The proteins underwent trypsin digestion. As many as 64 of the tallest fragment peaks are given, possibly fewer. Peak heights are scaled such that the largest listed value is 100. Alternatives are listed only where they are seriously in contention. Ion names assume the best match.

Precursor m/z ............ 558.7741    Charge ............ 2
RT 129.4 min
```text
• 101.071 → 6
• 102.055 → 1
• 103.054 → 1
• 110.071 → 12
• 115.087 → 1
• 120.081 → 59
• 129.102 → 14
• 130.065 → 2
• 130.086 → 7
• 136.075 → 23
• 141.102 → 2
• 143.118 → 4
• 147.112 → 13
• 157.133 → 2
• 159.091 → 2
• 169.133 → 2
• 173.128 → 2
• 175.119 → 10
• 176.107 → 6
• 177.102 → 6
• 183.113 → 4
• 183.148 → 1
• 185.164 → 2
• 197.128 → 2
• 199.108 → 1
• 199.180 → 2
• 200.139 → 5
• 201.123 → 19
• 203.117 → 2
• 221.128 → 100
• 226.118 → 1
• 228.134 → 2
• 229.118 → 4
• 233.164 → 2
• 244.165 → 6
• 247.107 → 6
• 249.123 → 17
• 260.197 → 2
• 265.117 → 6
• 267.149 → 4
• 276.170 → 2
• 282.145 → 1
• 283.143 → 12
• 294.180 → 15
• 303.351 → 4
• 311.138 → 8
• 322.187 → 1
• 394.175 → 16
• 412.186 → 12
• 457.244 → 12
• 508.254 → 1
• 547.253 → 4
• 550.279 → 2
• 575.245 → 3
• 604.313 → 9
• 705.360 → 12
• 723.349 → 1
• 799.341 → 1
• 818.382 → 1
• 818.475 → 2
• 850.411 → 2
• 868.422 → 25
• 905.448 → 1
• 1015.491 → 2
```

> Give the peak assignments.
{"y(1)+ +K": 147.112, "y(2)+ +F": 294.180, "y(3)+ +Y": 457.244, "y(4)+ +F": 604.313, "y(5)+ +T": 705.360, "y(6)+ +Y": 868.422, "y(7)+ +F": 1015.491, "y(7)++": 508.254, "b(2)+ +TF": 249.123, "b(3)+ +Y": 412.186, "y(1)-H2O+": 129.102, "y(1)-NH3+": 130.086, "y(2)-H2O+": 276.170, "y(6)-H2O+": 850.411, "b(3)-H2O+": 394.175, "a(2)+": 221.128, "internal-YT-H2O": 247.107, "internal-YT": 265.117, "internal-FY-CO": 283.143, "internal-FY": 311.138, "internal-YTFY": 575.245, "Imm-F": 120.081, "Imm-Y": 136.075}

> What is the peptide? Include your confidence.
{"TFYTFYFK": "secure, 99%"}

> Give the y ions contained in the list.
y1, y2, y3, y4, y5, y6 and y7.

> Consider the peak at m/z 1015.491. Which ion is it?
Identity of m/z 1015.491: y(7)+ - the last 7 residues (FYTFYFK), charge 1+.

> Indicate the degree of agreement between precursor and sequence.
The calculated m/z equals 558.7737; accordingly, the error equals +0.8 ppm.